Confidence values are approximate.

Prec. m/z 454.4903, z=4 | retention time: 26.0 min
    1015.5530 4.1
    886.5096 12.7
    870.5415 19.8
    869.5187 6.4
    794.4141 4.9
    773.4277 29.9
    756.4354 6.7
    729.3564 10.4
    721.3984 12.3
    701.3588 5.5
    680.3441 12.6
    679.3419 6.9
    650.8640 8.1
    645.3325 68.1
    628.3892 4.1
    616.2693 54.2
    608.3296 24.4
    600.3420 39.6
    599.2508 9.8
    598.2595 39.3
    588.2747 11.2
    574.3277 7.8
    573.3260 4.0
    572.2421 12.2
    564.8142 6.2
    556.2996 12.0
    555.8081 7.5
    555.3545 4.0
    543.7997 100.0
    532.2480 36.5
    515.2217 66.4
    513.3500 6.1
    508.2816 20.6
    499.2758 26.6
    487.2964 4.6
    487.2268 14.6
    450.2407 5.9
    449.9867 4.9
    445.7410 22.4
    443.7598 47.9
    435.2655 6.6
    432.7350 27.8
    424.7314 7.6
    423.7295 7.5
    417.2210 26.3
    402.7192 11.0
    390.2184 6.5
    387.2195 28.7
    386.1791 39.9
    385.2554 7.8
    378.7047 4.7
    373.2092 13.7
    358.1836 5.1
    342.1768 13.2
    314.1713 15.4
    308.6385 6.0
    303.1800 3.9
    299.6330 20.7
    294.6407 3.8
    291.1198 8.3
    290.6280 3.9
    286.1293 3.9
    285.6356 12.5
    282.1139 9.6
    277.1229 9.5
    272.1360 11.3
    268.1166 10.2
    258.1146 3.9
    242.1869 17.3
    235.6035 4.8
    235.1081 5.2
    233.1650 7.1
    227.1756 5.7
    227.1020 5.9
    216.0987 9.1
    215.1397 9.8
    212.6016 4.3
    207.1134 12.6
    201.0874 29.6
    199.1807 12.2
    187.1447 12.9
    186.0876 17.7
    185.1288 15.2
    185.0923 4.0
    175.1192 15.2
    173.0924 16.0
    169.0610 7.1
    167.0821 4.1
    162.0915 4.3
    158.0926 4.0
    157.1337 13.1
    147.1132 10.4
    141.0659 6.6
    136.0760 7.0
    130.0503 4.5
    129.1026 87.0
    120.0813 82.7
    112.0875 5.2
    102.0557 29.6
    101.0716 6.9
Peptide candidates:
* RDNETLAELKIDNQR [confident]
Modifications: none
Calculated monoisotopic mass: 1813.9282 Da
Backbone bonds with an ion: 13 of 14
From protein: Tropomodulin-3 (TMOD3, Q9NYL9)
Protein's organism: Homo sapiens
Annotation:
ion	m/z
imm(Q)	101.0716
imm(E)	102.0557
imm(R-NH3)	112.0875
int(LA-CO)	157.1337
y1-NH3+	158.0926
int(AE-CO)	173.0924
y1+	175.1192
int(LA)	185.1288
int(TL-CO)	187.1447
int(AE)	201.0874
int(TL)	215.1397
int(LK)	242.1869
b4++	258.1146
b2+	272.1360
b5-H2O++	299.6330
y2+	303.1800
b5++	308.6385
int(LAE)	314.1713
a3+	358.1836
y6-NH3++	378.7047
b3+	386.1791
y6++	387.2195
y3+	417.2210
y7++	443.7598
precursor-H2O++++	449.9867
precursor-H2O++++ iso1	450.2407
a4+	487.2268
y8-H2O++	499.2758
y8++	508.2816
b4+	515.2217
y4+	532.2480
y9++	543.7997
a5+	588.2747
b5-H2O+	598.2595
y10++	600.3420
b5+	616.2693
y5+	645.3325
y11++	650.8640
a6+	701.3588
b6+	729.3564
y6+	773.4277
y7+	886.5096
y8+	1015.5530

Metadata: In terms of species, the sample is from Homo sapiens. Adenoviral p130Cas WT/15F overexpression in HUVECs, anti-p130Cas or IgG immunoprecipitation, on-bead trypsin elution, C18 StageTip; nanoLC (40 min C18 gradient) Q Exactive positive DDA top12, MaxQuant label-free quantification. Sample conditions: strain: HUVEC; material: endothelial cell lysate immunoprecipitate; treatment: VEGF; time: 60 min; extract: control IP (mouse IgG); method: nanoLC-MS/MS Q Exactive, label-free DDA. Fragmentation by HCD.